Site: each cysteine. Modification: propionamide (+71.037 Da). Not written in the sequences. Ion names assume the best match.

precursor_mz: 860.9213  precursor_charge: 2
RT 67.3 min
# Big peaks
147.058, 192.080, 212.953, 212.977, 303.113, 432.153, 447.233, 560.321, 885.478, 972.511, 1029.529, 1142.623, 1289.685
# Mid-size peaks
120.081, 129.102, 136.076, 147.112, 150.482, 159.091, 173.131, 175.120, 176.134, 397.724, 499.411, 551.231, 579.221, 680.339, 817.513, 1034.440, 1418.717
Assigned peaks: {"120.081": "imm(F)", "129.102": "y1-H2O", "147.058": "a1", "147.112": "y1", "159.091": "imm(W)", "303.113": "b2", "432.153": "b3", "447.233": "y3", "560.321": "y4", "579.221": "b4", "885.478": "y7", "972.511": "y8", "1029.529": "y9", "1142.623": "y10", "1289.685": "y11", "1418.717": "y12"}
Candidate: CQEFLGSPEVINWK
Est. probability: 0.99
Lower-ranked matches: none in contention
Monoisotopic mass: 1719.8290 Da
Mass error: -0.6 ppm
Share of listed intensity explained: 69%
Bonds covered: 9 of 13
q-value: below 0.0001
Order taken from the database: C1-Q2, P8-V10, N12-W13

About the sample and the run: The sample comes from Bos taurus. The protein sample was treated with trypsin for digestion. Measurements were performed with Q Exactive HF as the instrument.